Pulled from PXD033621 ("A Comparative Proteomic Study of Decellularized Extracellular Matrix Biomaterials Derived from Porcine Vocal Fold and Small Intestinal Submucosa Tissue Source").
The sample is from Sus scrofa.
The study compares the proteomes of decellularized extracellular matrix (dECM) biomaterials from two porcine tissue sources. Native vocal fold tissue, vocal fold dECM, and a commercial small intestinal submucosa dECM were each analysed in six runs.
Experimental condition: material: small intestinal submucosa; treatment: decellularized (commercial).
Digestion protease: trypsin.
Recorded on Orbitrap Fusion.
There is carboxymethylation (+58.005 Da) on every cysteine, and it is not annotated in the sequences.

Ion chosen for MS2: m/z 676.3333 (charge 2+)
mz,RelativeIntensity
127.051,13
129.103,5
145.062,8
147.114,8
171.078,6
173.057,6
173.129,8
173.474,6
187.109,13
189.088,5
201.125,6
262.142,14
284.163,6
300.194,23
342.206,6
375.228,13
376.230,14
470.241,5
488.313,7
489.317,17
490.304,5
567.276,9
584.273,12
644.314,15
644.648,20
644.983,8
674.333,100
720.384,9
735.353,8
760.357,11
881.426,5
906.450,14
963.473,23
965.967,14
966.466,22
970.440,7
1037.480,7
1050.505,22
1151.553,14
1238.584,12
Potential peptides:
* ISTSGGETEETLK (99%)
Error: +0.4 ppm; Bond coverage: 7 of 12; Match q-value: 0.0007; Order not fixed by the main ion series: G6-E7, T8-L12
Peak annotations: 963.47 -> y9, 1050.51 -> y10, 1151.55 -> y11, 906.45 -> y8, 1238.58 -> y12, 720.38 -> y6, 567.28 -> y11-H2O 2+, 147.11 -> y1, 173.13 -> a2, 201.13 -> b2, 284.16 -> b3-H2O, 129.10 -> y1-H2O